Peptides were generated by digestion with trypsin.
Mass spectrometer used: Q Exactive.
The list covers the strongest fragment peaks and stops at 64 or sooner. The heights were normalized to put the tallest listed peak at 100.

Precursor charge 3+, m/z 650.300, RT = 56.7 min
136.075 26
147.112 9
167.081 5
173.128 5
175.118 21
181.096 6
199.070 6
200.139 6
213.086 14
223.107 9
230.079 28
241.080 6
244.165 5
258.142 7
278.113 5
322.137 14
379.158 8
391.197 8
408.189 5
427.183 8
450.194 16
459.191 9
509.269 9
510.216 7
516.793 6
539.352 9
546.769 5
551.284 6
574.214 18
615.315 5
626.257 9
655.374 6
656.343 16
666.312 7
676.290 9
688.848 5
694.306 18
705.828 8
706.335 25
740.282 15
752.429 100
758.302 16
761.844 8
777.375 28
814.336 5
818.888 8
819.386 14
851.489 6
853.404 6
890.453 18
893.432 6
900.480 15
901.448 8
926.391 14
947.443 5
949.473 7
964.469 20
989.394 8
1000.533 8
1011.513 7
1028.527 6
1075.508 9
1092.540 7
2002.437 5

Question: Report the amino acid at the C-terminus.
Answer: Lysine, i.e. K.

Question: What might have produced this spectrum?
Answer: M[Oxidation]PDVDPSVQANLDKEM[Oxidation]K
Estimated probability: 0.90

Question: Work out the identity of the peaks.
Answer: y1 (147.112), y4 (551.284), y5 (666.312), y7 (893.432), y8 (964.469), y9 (1092.540), y9++ (546.769), y16++ (901.448), b4 (459.191), b5 (574.214), b7 (758.302), y8-CH4SO (900.480), y8-NH3 (947.443), y9-CH4SO (1028.527), y9-NH3 (1075.508), b2-CH4SO (181.096), b5-CH4SO (510.216), b7-CH4SO (694.306), b7-H2O (740.282), b15-H2O++ (819.386), internal PDVD (427.183)

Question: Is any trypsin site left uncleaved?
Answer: 1, namely after K14.

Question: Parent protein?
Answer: G-protein coupled receptors family 1 profile domain-containing protein (MEDL_45719, A0A8S3TW68), residues 377 to 393; it is shared, with other genes numbering 1.